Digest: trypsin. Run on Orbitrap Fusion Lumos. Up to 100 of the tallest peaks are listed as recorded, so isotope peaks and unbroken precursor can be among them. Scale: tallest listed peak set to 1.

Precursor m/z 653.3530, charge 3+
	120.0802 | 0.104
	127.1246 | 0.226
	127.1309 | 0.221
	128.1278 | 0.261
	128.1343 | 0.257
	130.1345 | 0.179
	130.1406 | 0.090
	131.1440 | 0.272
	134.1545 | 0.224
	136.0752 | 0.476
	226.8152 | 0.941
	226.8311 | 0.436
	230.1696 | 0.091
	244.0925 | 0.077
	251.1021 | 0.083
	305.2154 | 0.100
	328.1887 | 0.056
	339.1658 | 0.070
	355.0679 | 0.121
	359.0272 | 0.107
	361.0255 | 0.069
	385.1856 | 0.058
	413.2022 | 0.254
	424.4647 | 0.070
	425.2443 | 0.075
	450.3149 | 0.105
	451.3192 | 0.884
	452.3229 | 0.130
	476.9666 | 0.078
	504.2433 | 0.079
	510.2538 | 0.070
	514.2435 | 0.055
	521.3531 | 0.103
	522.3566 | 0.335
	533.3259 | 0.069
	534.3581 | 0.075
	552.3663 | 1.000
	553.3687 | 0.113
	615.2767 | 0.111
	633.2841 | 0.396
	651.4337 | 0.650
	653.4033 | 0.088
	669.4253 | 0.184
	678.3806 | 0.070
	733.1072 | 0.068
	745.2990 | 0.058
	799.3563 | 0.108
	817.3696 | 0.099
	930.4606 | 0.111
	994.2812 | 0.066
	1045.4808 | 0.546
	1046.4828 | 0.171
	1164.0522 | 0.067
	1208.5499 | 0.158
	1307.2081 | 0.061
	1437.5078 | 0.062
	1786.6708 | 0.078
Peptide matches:
  TPASFEPSIDYVVTK[TMTpro] 98%
Modified residues: a TMTpro tag on K15
Intensity explained: 66%
Bonds covered: 9 of 14
Stretches of unproven order: T1-F5, P7-S8
Peak annotations: immonium F (120.0802); reporter (127.1246); reporter (127.1309); reporter (128.1278); reporter (128.1343); reporter (130.1345); reporter (130.1406); reporter (131.1440); reporter (134.1545); immonium Y (136.0752); intact tag (305.2154); b4-H2O (339.1658); int. PSID (413.2022); y1 (451.3192); y1 M+1 (452.3229); b5 (504.2433); y2-H2O (534.3581); y2 (552.3663); y2 M+1 (553.3687); b6-H2O (615.2767); b6 (633.2841); y3 (651.4337); b8-H2O (799.3563); b8 (817.3696); b9 (930.4606); b10 (1045.4808); b10 M+1 (1046.4828); b11 (1208.5499)